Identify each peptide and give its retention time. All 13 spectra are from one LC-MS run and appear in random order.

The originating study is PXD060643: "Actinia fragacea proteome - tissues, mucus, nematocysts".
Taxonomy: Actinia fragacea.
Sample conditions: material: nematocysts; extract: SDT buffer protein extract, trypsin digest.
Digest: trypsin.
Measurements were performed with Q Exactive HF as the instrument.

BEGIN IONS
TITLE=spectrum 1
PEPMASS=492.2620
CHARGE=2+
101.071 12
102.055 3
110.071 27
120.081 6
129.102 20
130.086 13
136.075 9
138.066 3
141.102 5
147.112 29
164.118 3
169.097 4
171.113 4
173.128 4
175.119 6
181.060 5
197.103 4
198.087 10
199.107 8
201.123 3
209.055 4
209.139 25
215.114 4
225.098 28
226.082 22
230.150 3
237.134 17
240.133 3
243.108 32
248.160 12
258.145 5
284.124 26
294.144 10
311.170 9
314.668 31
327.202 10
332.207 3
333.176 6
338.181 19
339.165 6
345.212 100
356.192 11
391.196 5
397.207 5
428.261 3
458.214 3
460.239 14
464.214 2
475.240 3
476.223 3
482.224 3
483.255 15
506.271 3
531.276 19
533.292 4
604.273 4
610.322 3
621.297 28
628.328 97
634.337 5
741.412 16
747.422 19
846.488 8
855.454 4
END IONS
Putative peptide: QNLPADPTK
How sure: 0.99
Identified fragments: y3 = 345.212 | y6 = 628.328 | b2 = 243.108 | y6++ = 314.668 | y1 = 147.112 | b6-H2O = 621.297 | b2-H2O = 225.098 | internal-PAD = 284.124 | b2-NH3 = 226.082 | y1-H2O = 129.102 | y5 = 531.276 | b3-H2O = 338.181 | y7 = 741.412 | prec-H2O++ = 483.255 | y4 = 460.239 | y1-NH3 = 130.086 | y2 = 248.160 | a1 = 101.071 | b3 = 356.192 | y3-H2O = 327.202 | internal-PT = 199.107 | b3-NH3 = 339.165 | internal-LPAD = 397.207 | internal-PA-CO = 141.102 | y8 = 855.454 | internal-PA = 169.097 | a2 = 215.114 | internal-PT-CO = 171.113 | y6-H2O = 610.322 | y2-H2O = 230.150 | internal-PADPT = 482.224 | b5-H2O = 506.271
Retention time: 19.0 min

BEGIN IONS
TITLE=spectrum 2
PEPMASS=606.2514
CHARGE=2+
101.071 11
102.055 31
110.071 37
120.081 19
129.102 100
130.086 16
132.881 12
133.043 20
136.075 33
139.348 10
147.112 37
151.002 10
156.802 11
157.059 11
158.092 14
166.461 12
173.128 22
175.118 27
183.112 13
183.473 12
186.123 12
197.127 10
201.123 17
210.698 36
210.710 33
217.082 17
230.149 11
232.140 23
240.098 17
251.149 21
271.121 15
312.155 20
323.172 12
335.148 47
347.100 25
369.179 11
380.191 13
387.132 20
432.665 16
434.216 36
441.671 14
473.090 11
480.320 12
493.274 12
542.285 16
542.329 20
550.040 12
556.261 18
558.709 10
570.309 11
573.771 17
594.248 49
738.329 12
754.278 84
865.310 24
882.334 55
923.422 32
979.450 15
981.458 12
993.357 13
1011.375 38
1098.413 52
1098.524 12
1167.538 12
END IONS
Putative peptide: LSEQC[Carbamidomethyl]C[Carbamidomethyl]VC[Carbamidomethyl]R
How sure: 0.99
Identified fragments: y5 = 754.278 | y6 = 882.334 | y8 = 1098.413 | y4 = 594.248 | y2 = 335.148 | y7 = 1011.375 | y3 = 434.216 | imm. E = 102.055 | y1 = 175.118 | y6-NH3 = 865.310 | a2 = 173.128 | b3-H2O = 312.155 | imm. C(cam) = 133.043 | b2 = 201.123 | y6++ = 441.671 | y1-NH3 = 158.092 | y7-H2O = 993.357 | b2-H2O = 183.112 | imm. Q = 101.071
Retention time: 16.1 min

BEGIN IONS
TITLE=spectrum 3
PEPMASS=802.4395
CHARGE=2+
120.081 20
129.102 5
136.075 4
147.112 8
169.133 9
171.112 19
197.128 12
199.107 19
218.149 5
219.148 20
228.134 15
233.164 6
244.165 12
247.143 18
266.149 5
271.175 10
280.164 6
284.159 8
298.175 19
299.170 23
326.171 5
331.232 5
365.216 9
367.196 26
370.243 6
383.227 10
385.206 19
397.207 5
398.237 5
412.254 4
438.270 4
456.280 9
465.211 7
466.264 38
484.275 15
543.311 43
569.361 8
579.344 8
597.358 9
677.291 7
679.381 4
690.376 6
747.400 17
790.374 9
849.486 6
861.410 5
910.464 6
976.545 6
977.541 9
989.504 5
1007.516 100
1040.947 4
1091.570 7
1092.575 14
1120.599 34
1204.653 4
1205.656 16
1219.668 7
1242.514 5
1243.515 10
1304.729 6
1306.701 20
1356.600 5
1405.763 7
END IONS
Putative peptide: TPVSVLPYGFPDLAK
How sure: 0.99
Identified fragments: y9 = 1007.516 | y5 = 543.311 | b5-H2O = 466.264 | y10 = 1120.599 | b4-H2O = 367.196 | y12 = 1306.701 | imm. F = 120.081 | b4 = 385.206 | b2 = 199.107 | b3 = 298.175 | a2 = 171.112 | y7 = 747.400 | b5 = 484.275 | internal-PV = 197.128 | internal-PVSV = 383.227 | b6 = 597.358 | a5 = 456.280 | internal-PV-CO = 169.133 | b6-H2O = 579.344 | y1 = 147.112 | internal-PVS = 284.159 | a6 = 569.361 | internal-PYGF = 465.211 | internal-PYGFPD = 677.291 | y11 = 1219.668 | y13 = 1405.763 | y8 = 910.464 | y6 = 690.376 | b3-H2O = 280.164 | y3 = 331.232 | internal-PDL = 326.171 | y1-H2O = 129.102 | y2 = 218.149 | internal-PVS-H2O = 266.149 | y9-H2O = 989.504 | internal-PDLA = 397.207 | imm. Y = 136.075
Retention time: 74.2 min

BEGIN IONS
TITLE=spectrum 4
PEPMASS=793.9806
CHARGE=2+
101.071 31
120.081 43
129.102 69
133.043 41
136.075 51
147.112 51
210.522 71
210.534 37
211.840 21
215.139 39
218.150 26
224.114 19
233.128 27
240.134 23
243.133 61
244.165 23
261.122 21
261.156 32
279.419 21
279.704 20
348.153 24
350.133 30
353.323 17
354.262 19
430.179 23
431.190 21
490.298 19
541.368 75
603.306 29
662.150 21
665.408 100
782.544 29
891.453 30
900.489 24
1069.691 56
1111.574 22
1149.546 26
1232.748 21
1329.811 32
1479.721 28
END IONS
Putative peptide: GSLPYSTVLKPLLAK
How sure: 0.99
Identified fragments: y12++ = 665.408 | y5 = 541.368 | y1-H2O = 129.102 | y10 = 1069.691 | imm. Y = 136.075 | y1 = 147.112 | y12 = 1329.811 | y7 = 782.544 | y2 = 218.150 | internal-PYS = 348.153 | b3-H2O = 240.134 | y11 = 1232.748
Retention time: 62.1 min

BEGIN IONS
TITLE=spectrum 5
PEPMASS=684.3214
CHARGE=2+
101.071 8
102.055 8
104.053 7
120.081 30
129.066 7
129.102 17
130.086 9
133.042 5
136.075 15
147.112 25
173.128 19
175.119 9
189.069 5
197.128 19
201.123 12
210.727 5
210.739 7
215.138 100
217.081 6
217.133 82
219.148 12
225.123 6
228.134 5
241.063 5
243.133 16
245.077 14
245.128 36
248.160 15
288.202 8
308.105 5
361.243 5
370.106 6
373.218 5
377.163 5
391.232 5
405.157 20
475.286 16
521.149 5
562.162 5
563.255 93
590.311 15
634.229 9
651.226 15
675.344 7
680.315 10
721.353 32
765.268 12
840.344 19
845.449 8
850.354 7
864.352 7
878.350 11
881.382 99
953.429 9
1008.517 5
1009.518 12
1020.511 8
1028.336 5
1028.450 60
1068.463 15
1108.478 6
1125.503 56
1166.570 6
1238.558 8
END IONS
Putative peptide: EIPFC[Carbamidomethyl]MDNLTK
How sure: 0.99
Identified fragments: a2 = 215.138 | y7 = 881.382 | y9++ = 563.255 | internal-PF-CO = 217.133 | y8 = 1028.450 | y9 = 1125.503 | internal-PF = 245.128 | y6 = 721.353 | imm. F = 120.081 | y1 = 147.112 | internal-PFC[Carbamidomethyl] = 405.157 | y1-H2O = 129.102 | b2 = 243.133 | y4 = 475.286 | internal-PFC[Carbamidomethyl]MD = 651.226 | y2 = 248.160 | y5 = 590.311 | internal-PFC[Carbamidomethyl]MDN = 765.268 | y1-NH3 = 130.086 | a1 = 102.055 | imm. M = 104.053 | y7-NH3 = 864.352 | y9-NH3 = 1108.478 | b2-H2O = 225.123 | imm. C(cam) = 133.042 | internal-NL = 228.134 | internal-FC[Carbamidomethyl] = 308.105 | internal-C[Carbamidomethyl]MDN = 521.149 | y3 = 361.243
Retention time: 59.5 min

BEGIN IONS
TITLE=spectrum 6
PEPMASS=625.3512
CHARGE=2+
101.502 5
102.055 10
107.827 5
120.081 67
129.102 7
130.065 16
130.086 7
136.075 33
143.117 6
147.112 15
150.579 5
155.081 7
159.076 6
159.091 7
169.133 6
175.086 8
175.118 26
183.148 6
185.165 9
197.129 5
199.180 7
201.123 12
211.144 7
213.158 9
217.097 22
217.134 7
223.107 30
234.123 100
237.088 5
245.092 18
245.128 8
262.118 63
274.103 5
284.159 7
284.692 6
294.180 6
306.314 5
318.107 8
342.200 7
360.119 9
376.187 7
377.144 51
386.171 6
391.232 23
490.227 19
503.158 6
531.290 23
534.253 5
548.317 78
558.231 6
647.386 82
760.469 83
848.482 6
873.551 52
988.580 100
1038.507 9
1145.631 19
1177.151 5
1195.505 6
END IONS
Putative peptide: NFDLIVPLYR
How sure: 0.99
Identified fragments: a2 = 234.123 | y8 = 988.580 | y6 = 760.469 | y5 = 647.386 | y4 = 548.317 | imm. F = 120.081 | b2 = 262.118 | y7 = 873.551 | b3 = 377.144 | imm. Y = 136.075 | y1 = 175.118 | y4-NH3 = 531.290 | b4 = 490.227 | b2-NH3 = 245.092 | internal-IV = 213.158 | b3-NH3 = 360.119 | internal-IV-CO = 185.165 | internal-FDL = 376.187 | internal-DLI = 342.200 | internal-PL = 211.144 | internal-VP-CO = 169.133 | internal-PL-CO = 183.148 | internal-VP = 197.129
Retention time: 74.3 min

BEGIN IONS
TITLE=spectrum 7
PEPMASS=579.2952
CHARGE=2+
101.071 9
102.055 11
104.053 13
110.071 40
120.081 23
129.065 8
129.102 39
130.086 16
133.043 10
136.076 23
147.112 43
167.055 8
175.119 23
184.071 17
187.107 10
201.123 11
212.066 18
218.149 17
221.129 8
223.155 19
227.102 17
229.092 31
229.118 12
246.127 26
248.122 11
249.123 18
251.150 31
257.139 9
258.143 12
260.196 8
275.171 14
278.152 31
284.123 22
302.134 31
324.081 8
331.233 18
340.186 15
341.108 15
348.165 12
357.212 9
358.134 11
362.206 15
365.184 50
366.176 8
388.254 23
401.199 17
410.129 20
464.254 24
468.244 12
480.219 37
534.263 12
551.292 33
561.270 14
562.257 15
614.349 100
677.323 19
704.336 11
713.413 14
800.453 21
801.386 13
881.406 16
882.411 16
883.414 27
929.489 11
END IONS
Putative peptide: NNESVPELQK
How sure: 0.99
Identified fragments: y5 = 614.349 | y1 = 147.112 | y1-H2O = 129.102 | b2 = 229.092 | b8 = 883.414 | y3 = 388.254 | y7 = 800.453 | b2-NH3 = 212.066 | y1-NH3 = 130.086 | internal-PEL = 340.186 | b3-NH3 = 341.108 | y6 = 713.413 | y2 = 275.171 | internal-PELQ = 468.244 | y2-NH3 = 258.143 | b3 = 358.134 | y8 = 929.489 | imm. E = 102.055 | y6++ = 357.212 | imm. Q = 101.071
Retention time: 24.1 min

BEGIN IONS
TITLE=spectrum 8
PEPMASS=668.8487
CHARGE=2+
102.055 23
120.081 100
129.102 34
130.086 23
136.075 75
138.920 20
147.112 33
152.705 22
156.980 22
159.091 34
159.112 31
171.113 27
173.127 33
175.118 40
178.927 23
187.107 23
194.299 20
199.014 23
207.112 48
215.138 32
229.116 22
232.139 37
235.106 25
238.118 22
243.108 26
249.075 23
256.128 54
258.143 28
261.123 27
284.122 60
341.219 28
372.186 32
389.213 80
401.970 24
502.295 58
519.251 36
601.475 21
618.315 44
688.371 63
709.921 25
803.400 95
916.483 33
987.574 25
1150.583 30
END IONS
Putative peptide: VSSFIDWINQK
How sure: 0.99
Identified fragments: imm. F = 120.081 | y6 = 803.400 | y3 = 389.213 | y5 = 688.371 | y4 = 502.295 | b3-H2O = 256.128 | internal-SF-CO = 207.112 | y1-H2O = 129.102 | imm. W = 159.091 | y7 = 916.483 | y1 = 147.112 | y3-NH3 = 372.186 | a2 = 159.112 | y9 = 1150.583 | y2-NH3 = 258.143 | internal-NQ = 243.108 | internal-SF = 235.106 | y1-NH3 = 130.086 | b2 = 187.107 | internal-ID = 229.116
Retention time: 68.5 min

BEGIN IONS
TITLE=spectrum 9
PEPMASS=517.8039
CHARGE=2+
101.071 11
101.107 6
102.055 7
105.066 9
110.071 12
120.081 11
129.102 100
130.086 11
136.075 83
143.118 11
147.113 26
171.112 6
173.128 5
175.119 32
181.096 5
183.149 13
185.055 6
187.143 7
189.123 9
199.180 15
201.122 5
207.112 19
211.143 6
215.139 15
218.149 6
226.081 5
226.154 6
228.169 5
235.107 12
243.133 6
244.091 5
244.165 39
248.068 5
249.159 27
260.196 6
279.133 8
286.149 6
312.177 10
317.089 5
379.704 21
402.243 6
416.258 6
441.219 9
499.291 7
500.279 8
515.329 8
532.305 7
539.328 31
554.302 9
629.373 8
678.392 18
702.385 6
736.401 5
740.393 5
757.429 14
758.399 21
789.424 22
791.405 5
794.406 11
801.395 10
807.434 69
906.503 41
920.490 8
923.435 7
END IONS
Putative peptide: KVEYINIR
How sure: 0.99
Identified fragments: imm. Y = 136.075 | y6 = 807.434 | y7 = 906.503 | y1 = 175.119 | y6-H2O = 789.424 | y5 = 678.392 | y4 = 515.329 | imm. E = 102.055 | a1 = 101.107 | b2-NH3 = 211.143 | y3 = 402.243 | b2 = 228.169
Retention time: 26.5 min

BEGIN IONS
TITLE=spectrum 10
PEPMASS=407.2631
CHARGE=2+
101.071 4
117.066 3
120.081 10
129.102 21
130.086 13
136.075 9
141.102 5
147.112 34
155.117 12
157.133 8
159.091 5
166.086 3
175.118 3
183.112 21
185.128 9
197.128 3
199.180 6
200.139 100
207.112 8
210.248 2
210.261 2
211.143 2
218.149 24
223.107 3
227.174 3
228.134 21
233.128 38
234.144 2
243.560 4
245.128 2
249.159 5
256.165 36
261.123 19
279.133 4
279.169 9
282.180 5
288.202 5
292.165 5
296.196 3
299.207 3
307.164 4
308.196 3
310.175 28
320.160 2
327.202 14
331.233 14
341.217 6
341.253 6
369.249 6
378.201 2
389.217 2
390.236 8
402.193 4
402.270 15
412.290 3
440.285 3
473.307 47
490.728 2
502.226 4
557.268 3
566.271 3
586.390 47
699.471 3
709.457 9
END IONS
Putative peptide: NLIAALAK
How sure: 0.99
Identified fragments: a2 = 200.139 | y6 = 586.390 | y5 = 473.307 | internal-IAA = 256.165 | y1 = 147.112 | y2 = 218.149 | b2 = 228.134 | y1-H2O = 129.102 | y4 = 402.270 | internal-AALA = 327.202 | y3 = 331.233 | y1-NH3 = 130.086 | internal-IA = 185.128 | internal-IA-CO = 157.133 | internal-LIAA = 369.249 | internal-LI-CO = 199.180 | b3 = 341.217 | internal-LI = 227.174 | y7 = 699.471
Retention time: 43.8 min

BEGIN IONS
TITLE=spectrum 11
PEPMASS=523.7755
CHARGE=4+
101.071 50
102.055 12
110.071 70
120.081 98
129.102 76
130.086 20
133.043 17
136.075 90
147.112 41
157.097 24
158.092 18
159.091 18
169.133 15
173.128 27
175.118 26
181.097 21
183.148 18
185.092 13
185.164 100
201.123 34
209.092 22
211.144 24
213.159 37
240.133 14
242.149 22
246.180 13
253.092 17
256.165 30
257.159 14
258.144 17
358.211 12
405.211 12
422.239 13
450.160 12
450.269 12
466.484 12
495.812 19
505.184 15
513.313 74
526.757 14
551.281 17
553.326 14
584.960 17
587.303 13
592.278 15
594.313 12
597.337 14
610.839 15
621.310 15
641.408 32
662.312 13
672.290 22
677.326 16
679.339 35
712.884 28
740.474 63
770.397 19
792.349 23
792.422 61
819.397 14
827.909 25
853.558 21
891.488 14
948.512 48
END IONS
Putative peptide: VIQPDDGFDDHIVKPIQR
How sure: 0.99
Identified fragments: a2 = 185.164 | imm. F = 120.081 | y4 = 513.313 | imm. H = 110.071 | y6 = 740.474 | imm. Q = 101.071 | b2 = 213.159 | y5 = 641.408 | y12++ = 712.884 | y1 = 175.118 | y14++ = 827.909 | y7 = 853.558 | y8++ = 495.812 | y13++ = 770.397 | y1-NH3 = 158.092 | y10++ = 610.839 | y9++ = 553.326 | y4++ = 257.159 | y14-NH3++ = 819.397
Retention time: 43.0 min

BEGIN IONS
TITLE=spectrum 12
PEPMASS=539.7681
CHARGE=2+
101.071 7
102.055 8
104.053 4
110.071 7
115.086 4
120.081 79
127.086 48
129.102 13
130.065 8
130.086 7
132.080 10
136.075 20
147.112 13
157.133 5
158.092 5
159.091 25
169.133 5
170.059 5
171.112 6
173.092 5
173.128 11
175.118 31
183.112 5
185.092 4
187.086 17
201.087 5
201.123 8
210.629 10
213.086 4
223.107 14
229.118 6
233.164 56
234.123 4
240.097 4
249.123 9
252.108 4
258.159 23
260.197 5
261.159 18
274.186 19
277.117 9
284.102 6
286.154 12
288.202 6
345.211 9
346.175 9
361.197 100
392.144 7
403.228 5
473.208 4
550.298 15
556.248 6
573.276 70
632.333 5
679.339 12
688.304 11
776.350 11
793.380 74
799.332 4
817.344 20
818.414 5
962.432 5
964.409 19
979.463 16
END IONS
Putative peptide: VWNEFEVR
How sure: 0.99
Identified fragments: imm. F = 120.081 | y6 = 793.380 | y1 = 175.118 | imm. W = 159.091 | a2 = 258.159 | y2 = 274.186 | y7 = 979.463 | y4 = 550.298 | y5 = 679.339 | b2 = 286.154 | y6-NH3 = 776.350 | imm. E = 102.055 | y3 = 403.228 | y7-NH3 = 962.432 | y1-NH3 = 158.092
Retention time: 46.3 min

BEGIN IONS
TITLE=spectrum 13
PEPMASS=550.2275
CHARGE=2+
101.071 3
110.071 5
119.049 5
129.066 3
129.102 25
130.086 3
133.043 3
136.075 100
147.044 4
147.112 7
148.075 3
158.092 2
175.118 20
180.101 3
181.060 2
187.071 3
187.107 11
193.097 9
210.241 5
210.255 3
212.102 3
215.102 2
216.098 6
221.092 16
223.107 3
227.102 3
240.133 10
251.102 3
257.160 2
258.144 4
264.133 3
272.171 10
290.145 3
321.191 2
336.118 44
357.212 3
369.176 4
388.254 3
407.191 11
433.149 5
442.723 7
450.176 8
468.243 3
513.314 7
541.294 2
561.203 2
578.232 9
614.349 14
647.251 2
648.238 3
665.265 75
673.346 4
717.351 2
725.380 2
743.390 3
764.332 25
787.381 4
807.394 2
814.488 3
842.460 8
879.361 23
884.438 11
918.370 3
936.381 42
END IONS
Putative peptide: YGDVSQC[Carbamidomethyl]DR
How sure: 0.99
Identified fragments: imm. Y = 136.075 | y5 = 665.265 | b3 = 336.118 | y8 = 936.381 | y6 = 764.332 | y7 = 879.361 | y1 = 175.118 | b2 = 221.092 | internal-VS = 187.107 | a2 = 193.097 | y4 = 578.232 | y3 = 450.176 | internal-SQ = 216.098 | y3-NH3 = 433.149 | y5-NH3 = 648.238 | y8-H2O = 918.370 | y2 = 290.145 | imm. C(cam) = 133.043 | imm. Q = 101.071 | internal-DV = 215.102 | y4-NH3 = 561.203 | y1-NH3 = 158.092 | y5-H2O = 647.251
Retention time: 13.9 min